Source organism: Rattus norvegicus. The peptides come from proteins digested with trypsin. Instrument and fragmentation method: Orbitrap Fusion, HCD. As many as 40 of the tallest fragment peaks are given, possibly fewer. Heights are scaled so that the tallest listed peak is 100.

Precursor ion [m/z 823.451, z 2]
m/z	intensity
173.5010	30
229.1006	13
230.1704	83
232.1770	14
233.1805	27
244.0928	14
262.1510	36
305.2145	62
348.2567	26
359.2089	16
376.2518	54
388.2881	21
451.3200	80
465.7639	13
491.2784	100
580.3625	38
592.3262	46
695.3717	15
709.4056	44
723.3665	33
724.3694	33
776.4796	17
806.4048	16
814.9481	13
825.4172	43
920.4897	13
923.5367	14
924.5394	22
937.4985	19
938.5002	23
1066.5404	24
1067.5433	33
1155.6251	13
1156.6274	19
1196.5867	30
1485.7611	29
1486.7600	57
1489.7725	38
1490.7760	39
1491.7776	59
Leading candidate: [+304.2071]-ADTMTLEEK[+304.2071]
Estimated confidence: 0.99
Other candidates: none found
Elemental formula: C58[13C]14H122N12[15N]4O24S
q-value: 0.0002
Measured neutral mass: 1644.887 Da
Order taken from the database: T5-L6
Fragment assignments: {"491.28": "b2", "451.32": "y1", "305.21": "cleaved tag", "376.25": "b1", "592.33": "b3", "709.41": "y3", "580.36": "y2", "723.37": "b4", "348.26": "a1", "1066.54": "b7", "937.50": "b6", "806.40": "b5-H2O", "695.37": "a4", "923.54": "y5", "1155.63": "y7"}